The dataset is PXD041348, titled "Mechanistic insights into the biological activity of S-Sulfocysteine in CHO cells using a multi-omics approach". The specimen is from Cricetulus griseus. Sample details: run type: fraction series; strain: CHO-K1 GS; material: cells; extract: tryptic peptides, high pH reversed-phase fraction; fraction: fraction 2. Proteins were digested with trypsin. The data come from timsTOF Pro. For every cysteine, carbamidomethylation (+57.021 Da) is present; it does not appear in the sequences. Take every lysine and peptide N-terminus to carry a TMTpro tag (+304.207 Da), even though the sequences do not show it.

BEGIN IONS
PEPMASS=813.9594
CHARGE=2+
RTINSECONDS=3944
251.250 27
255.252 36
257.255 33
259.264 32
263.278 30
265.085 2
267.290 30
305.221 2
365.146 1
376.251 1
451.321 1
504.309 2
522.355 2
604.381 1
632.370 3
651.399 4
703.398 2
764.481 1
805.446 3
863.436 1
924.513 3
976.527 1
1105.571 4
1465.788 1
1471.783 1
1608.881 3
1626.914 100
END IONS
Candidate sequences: {"AQQACIEAK": "90%"}
Theoretical neutral mass: 1625.9056 Da
Matched intensity: 40%
Bond coverage: 8 of 8
Order not shown by the fragments: none
Fragment annotation: 451.32 (y1), 522.36 (y2), 651.40 (y3), 764.48 (y4), 924.51 (y5), 376.25 (b1), 504.31 (b2), 632.37 (b3), 703.40 (b4), 863.44 (b5), 976.53 (b6), 1105.57 (b7), 604.38 (a3), 805.45 (parent-NH3^2), 1626.91 (parent)